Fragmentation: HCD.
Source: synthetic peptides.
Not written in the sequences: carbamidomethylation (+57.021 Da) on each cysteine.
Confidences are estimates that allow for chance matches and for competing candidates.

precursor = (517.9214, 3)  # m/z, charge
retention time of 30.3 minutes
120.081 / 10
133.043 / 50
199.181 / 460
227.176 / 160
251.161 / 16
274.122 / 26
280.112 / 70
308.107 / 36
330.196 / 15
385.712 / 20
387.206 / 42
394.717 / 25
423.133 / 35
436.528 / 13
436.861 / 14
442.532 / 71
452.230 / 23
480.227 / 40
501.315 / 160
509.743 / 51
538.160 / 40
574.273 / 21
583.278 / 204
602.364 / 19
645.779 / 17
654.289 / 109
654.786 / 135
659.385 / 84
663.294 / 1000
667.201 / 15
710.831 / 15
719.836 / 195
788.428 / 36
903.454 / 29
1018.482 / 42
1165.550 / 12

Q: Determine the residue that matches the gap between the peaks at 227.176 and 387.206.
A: The residue matching the gap of 160.030 is cysteine (C) with carbamidomethylation, residue mass 160.031.

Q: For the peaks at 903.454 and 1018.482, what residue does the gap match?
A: Measured gap 115.028 versus residue mass 115.027: a match to aspartate (D).

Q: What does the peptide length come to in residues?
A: Residues: 13.

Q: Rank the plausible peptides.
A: LLCFDDEGTPRTK
Estimated confidence: 99%

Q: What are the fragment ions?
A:
m/z 120.081: F immonium
m/z 133.043: C(cam) immonium
m/z 199.181: a2
m/z 227.176: b2
m/z 251.161: y4(2+)
m/z 274.122: internal LC
m/z 280.112: internal CF-CO
m/z 308.107: internal CF
m/z 330.196: y6(2+)
m/z 385.712: y7-H2O(2+)
m/z 387.206: b3
m/z 394.717: y7(2+)
m/z 423.133: internal CFD
m/z 442.532: y11(3+)
m/z 452.230: y8(2+)
m/z 480.227: y12(3+)
m/z 501.315: y4
m/z 509.743: y9(2+)
m/z 538.160: internal CFDD
m/z 574.273: y10-H2O(2+)
m/z 583.278: y10(2+)
m/z 602.364: y5
m/z 654.289: y11-H2O(2+)
m/z 654.786: y11-NH3(2+)
m/z 659.385: y6
m/z 663.294: y11(2+)
m/z 710.831: y12-H2O(2+)
m/z 719.836: y12(2+)
m/z 788.428: y7
m/z 903.454: y8
m/z 1018.482: y9
m/z 1165.550: y10